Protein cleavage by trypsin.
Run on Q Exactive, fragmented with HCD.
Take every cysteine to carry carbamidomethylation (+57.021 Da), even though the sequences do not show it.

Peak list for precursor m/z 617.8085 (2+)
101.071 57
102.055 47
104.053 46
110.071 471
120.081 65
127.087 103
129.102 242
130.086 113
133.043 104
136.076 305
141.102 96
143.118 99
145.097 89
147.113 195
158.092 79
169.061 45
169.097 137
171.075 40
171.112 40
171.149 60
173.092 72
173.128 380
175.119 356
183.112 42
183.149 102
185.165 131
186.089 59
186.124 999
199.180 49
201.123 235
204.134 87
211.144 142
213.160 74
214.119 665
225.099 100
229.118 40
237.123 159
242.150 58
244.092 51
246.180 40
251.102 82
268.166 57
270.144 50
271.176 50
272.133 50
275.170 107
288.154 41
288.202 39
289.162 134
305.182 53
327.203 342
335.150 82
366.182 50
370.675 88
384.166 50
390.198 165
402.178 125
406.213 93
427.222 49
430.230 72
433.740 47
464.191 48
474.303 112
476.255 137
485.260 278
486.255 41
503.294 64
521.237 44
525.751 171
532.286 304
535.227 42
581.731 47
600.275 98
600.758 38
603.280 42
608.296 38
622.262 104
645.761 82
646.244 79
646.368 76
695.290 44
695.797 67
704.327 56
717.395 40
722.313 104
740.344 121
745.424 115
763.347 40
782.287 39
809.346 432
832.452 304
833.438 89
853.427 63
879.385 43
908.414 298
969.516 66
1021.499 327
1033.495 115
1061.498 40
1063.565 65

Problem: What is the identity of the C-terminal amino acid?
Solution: Lysine (K)

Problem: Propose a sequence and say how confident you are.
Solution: NVLVSSNDCVK (near certain)

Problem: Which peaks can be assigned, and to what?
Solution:
186.124	a2
214.119	b2
809.346	y7
327.203	b3
1021.499	y9
908.414	y8
129.102	y1-H2O
147.113	y1
130.086	y1-NH3
133.043	imm(C(cam))
722.313	y6
406.213	y3
521.237	y4
246.180	y2
Probable co-eluting peptide: AVPLIHQEGNR [z=2] - b2 171.112, y1 175.119, b3 268.166, y2 289.162, y6 740.344, y7 853.427, y9 1063.565